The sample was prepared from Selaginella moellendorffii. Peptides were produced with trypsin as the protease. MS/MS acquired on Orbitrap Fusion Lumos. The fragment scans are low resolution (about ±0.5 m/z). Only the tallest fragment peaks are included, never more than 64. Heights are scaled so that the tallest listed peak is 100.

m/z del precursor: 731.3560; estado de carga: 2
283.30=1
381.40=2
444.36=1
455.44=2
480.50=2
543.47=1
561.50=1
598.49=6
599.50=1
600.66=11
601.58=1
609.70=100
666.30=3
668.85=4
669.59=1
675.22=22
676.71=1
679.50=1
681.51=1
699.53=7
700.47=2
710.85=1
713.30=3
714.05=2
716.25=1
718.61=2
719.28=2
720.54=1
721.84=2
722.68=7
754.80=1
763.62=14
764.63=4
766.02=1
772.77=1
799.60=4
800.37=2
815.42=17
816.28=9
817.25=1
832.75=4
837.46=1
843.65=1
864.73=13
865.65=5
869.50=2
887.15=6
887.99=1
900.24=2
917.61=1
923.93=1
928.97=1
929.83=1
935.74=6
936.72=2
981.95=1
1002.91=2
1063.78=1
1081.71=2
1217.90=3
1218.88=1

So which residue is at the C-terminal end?
It is lysine (K).

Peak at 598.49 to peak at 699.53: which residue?
Observed 101.04, residue mass 101.05, matched to threonine (T).

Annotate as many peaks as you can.
763.62 is y_7, 864.73 is y_8 +T, 935.74 is y_9 +A, 1217.90 is y_12 +PGQ, 675.22 is y_13^2+ +M, 598.49 is b_6, 699.53 is b_7 +T, 600.66 is y_12-18^2+, 609.70 is y_12^2+ or y_5, 722.68 is prec-18^2+, 599.50 is b_6 M+1, 700.47 is b_7 M+1, 764.63 is y_7 M+1, 865.65 is y_8 M+1, 936.72 is y_9 M+1, 1218.88 is y_12 M+1

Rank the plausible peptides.
(ac)-AMPGQATPGEVSFK (prob. 99%)

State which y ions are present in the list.
y7, y8, y9, y12 and y13.